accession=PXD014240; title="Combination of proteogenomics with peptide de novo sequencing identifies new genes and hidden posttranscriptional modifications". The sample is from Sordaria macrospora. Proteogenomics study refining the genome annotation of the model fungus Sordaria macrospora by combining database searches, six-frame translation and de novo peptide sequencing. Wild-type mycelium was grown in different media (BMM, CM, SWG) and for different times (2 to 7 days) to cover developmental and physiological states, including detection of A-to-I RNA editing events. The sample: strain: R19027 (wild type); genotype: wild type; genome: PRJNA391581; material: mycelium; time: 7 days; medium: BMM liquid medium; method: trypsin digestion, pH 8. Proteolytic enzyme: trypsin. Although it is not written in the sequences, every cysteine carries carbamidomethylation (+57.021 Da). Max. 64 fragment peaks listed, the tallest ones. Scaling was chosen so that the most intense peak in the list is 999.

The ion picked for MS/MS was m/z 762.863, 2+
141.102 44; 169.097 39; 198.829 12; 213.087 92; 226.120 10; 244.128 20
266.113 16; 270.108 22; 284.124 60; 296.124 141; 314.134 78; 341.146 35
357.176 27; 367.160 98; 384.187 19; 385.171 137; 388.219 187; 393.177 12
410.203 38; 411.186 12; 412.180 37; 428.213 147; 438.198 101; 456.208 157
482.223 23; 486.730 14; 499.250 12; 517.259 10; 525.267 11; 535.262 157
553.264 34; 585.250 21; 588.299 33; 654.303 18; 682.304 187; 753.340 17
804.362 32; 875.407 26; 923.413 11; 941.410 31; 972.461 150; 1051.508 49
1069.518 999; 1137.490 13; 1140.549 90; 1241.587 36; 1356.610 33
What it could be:
#1 APDTAPPASEAEPGSK | 0.99
Modified residues: none | Calculated mass: 1523.7104 Da | Bonds covered: 10 of 15 | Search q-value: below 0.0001 | Protein's organism: Sordaria macrospora
What each peak is:
141.102 44 a2+; 169.097 39 b2+; 198.829 12 ?; 213.087 92 internal-PD; 226.120 10 ?; 244.128 20 ?
266.113 16 b3-H2O+; 270.108 22 ?; 284.124 60 b3+; 296.124 141 internal-PDT-H2O; 314.134 78 internal-PDT; 341.146 35 ?
357.176 27 a4+; 367.160 98 b4-H2O+; 384.187 19 ?; 385.171 137 b4+; 388.219 187 y4+; 393.177 12 ?
410.203 38 ?; 411.186 12 ?; 412.180 37 ?; 428.213 147 a5+; 438.198 101 b5-H2O+; 456.208 157 b5+
482.223 23 internal-PDTAP; 486.730 14 y10++; 499.250 12 y5-H2O+; 517.259 10 y5+; 525.267 11 a6+; 535.262 157 y11++
553.264 34 b6+; 585.250 21 internal-PASEAE; 588.299 33 y6+; 654.303 18 ?; 682.304 187 ?; 753.340 17 ?
804.362 32 y8+; 875.407 26 y9+; 923.413 11 ?; 941.410 31 ?; 972.461 150 y10+; 1051.508 49 y11-H2O+
1069.518 999 y11+; 1137.490 13 b12+; 1140.549 90 y12+; 1241.587 36 y13+; 1356.610 33 y14+